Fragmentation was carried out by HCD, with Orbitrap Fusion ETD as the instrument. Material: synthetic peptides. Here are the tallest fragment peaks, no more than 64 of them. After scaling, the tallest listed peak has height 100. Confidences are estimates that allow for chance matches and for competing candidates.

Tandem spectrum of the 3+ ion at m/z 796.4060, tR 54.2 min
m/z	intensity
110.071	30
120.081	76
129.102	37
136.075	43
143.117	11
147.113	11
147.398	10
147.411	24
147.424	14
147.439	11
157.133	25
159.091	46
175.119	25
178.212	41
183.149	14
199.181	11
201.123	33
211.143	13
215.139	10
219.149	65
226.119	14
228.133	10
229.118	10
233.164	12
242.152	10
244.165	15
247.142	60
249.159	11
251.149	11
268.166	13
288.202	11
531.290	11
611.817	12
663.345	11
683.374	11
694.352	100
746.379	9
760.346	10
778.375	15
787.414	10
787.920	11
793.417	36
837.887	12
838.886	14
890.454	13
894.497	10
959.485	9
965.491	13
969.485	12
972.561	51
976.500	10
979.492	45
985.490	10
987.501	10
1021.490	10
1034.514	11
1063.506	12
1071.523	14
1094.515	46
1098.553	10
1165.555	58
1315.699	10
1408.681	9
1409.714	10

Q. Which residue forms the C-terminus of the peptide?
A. R, that is, arginine.

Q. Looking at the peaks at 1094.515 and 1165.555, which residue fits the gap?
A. The interval measures 71.040 and matches alanine (A), residue mass 71.037.

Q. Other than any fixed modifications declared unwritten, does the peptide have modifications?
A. None.

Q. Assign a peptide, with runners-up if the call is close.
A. {"FVVFDKTQSAVADWVYNELR": "secure"}

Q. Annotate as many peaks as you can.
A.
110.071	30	?
120.081	76	imm F
129.102	37	?
136.075	43	imm Y
143.117	11	?
147.113	11	?
147.398	10	?
147.411	24	?
147.424	14	?
147.439	11	?
157.133	25	?
159.091	46	imm W
175.119	25	y1+
178.212	41	?
183.149	14	?
199.181	11	?
201.123	33	?
211.143	13	?
215.139	10	?
219.149	65	a2+
226.119	14	?
228.133	10	?
229.118	10	?
233.164	12	?
242.152	10	int(AVA)
244.165	15	?
247.142	60	b2+
249.159	11	?
251.149	11	?
268.166	13	?
288.202	11	y2+
531.290	11	y4+
611.817	12	b11++
663.345	11	?
683.374	11	?
694.352	100	y5+
746.379	9	?
760.346	10	?
778.375	15	?
787.414	10	?
787.920	11	?
793.417	36	y6+
837.887	12	?
838.886	14	b15-NH3++
890.454	13	y15++
894.497	10	?
959.485	9	?
965.491	13	b8+
969.485	12	?
972.561	51	?
976.500	10	?
979.492	45	y7+
985.490	10	?
987.501	10	?
1021.490	10	y17++
1034.514	11	b9-H2O+
1063.506	12	?
1071.523	14	?
1094.515	46	y8+
1098.553	10	b19-NH3++
1165.555	58	y9+
1315.699	10	?
1408.681	9	b13+
1409.714	10	?

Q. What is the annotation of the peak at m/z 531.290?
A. That's y4+ at m/z 531.290, in other words the last 4 residues (NELR), charge 1+.

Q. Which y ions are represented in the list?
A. y1, y2, y4, y5, y6, y7, y8, y9, y15 and y17.

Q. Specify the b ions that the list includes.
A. b2, b8, b11 and b13.